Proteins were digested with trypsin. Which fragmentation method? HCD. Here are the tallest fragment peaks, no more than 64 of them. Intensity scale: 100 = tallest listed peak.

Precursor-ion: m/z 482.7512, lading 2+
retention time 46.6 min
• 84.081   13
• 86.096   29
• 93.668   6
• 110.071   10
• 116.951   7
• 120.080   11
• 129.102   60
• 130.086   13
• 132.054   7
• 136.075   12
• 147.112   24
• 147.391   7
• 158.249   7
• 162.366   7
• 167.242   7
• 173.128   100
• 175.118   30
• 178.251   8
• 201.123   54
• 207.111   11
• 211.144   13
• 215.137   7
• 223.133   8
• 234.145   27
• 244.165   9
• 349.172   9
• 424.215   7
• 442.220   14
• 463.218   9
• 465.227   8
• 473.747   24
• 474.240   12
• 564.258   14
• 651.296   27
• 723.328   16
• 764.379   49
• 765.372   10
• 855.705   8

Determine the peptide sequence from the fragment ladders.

With m/z 482.7512 and charge 2+, the precursor has a neutral mass of 963.488 Da.

Starting from water plus a proton (19.018), the y series reads from the C-terminus:
y1 147.112: +128.094 = K
y2 234.145: +87.033 = S
y3 349.172: +115.027 = tentatively D
y? 463.218: +114.046 = tentatively N, or G + G
y? 564.258: +101.040 = T
y? 651.296: +87.038 = S
y? 764.379: +113.083 = L/I
Last y ion to MH+: 200.12 = a gap that could be L/I + S, or T + V

Together the steps give [200.12]LST[114.046][115.027]SK, with each open stretch written as its mass. Mass does not tell L from I, so L stands for either.

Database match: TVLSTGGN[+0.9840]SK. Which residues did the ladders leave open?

Gap 200.12 -> TV (200.116)
Gap 114.046 -> GG (114.043)
Gap 115.027 -> N[+0.9840] (115.027)
The peptide's calculated mass is 963.487 Da.

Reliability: near certain, 98%
Peaks accounted for:
173.128  a2
129.102  y1-H2O
201.123  b2
764.379  y8
86.096  Imm-L/I
651.296  y7
234.145  y2
473.747  prec-H2O++
147.112  y1
564.258  y6
84.081  Imm-K-NH3
130.086  y1-NH3
474.240  prec-NH3++
349.172  y3
463.218  y5